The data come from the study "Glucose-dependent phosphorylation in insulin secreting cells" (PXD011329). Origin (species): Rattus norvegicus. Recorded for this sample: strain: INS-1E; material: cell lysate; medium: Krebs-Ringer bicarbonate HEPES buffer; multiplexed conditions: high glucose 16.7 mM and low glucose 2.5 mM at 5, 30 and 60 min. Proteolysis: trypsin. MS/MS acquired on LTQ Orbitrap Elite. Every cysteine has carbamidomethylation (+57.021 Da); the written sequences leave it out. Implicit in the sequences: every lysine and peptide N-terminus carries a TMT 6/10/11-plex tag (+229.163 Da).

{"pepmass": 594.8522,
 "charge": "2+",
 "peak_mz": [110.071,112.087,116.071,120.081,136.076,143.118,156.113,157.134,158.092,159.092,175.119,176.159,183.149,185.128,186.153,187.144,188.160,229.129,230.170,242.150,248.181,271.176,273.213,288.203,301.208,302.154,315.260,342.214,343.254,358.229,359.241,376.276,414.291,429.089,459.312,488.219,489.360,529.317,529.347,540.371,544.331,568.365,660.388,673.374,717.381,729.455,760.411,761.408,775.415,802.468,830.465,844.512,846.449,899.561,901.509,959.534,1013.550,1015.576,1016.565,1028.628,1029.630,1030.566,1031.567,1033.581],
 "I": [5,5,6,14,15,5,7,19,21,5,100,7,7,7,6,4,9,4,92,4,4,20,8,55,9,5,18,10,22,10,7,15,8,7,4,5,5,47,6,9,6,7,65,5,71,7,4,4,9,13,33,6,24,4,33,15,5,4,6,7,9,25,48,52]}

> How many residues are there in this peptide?
Residue count: 9.

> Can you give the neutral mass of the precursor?
Computed: 1187.690 Da. Method: (m/z − 1.00728) × 2.

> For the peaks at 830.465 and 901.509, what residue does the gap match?
Peak-to-peak difference 71.044; matches alanine (A), residue mass 71.037.

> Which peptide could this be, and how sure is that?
{"LADMGIAIR": 0.99}

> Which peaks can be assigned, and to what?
[(175.119, "y(1)+"), (288.203, "y(2)+"), (359.241, "y(3)+"), (529.347, "y(5)+"), (660.388, "y(6)+"), (775.415, "y(7)+"), (846.449, "y(8)+"), (343.254, "b(1)+"), (414.291, "b(2)+"), (529.317, "b(3)+"), (717.381, "b(5)+"), (830.465, "b(6)+"), (901.509, "b(7)+"), (158.092, "y(1)-NH3+"), (271.176, "y(2)-NH3+"), (342.214, "y(3)-NH3+"), (315.260, "a(1)+"), (802.468, "a(6)+"), (157.134, "internal IA-CO"), (185.128, "internal IA"), (242.150, "internal GIA"), (302.154, "internal MGI"), (112.087, "Imm-R-NH3"), (230.170, "intact tag")]